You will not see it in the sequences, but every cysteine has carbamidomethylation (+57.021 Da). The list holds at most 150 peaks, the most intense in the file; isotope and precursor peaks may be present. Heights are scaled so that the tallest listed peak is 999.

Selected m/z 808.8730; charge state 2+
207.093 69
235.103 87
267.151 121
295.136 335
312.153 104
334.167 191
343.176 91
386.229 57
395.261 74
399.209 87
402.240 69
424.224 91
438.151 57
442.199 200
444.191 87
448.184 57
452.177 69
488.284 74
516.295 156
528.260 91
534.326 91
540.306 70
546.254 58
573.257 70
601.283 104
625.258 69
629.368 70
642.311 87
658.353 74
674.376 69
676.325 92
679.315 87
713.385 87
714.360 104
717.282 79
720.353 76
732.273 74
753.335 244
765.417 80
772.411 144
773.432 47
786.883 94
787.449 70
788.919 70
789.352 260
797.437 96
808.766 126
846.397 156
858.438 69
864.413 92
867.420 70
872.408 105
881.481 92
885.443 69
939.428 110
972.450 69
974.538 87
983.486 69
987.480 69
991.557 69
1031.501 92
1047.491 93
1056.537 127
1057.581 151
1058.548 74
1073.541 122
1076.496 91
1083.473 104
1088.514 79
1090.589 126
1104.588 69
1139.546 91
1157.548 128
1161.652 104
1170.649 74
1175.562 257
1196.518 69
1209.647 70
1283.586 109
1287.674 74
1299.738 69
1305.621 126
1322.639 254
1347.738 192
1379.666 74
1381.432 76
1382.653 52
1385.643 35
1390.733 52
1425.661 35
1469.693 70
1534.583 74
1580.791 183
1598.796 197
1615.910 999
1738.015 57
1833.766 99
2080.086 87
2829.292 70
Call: SFVSLSENPDVFFE (firm, 99%)
Molecular formula: C75H105N15O25
Explained intensity: 27%
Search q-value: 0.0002
Neutral mass: 1615.731 Da
Order taken from the database: S1-F2, S6-E7, P9-D10
Explained peaks: [(235.103, "b_2"), (295.136, "y_2"), (312.153, "int. PDV"), (334.167, "b_3"), (442.199, "y_3"), (516.295, "b_5-H2O"), (753.335, "y_6"), (846.397, "b_8-H2O"), (864.413, "b_8"), (867.420, "y_7"), (1076.496, "b_10"), (1083.473, "y_9"), (1157.548, "b_11-H2O"), (1175.562, "b_11"), (1196.518, "y_10"), (1283.586, "y_11"), (1305.621, "b_12-NH3"), (1322.639, "b_12"), (1382.653, "y_12"), (1469.693, "b_13")]

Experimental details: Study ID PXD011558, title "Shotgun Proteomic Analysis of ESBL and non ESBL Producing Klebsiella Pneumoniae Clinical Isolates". The sample derives from Klebsiella pneumoniae subsp. pneumoniae KP5-1. Shotgun proteomics of clinical Klebsiella pneumoniae isolates, comparing isolates that produce extended-spectrum beta-lactamase (ESBL) with non-producers. Proteins were proteolysed with trypsin. Instrument: TripleTOF 5600.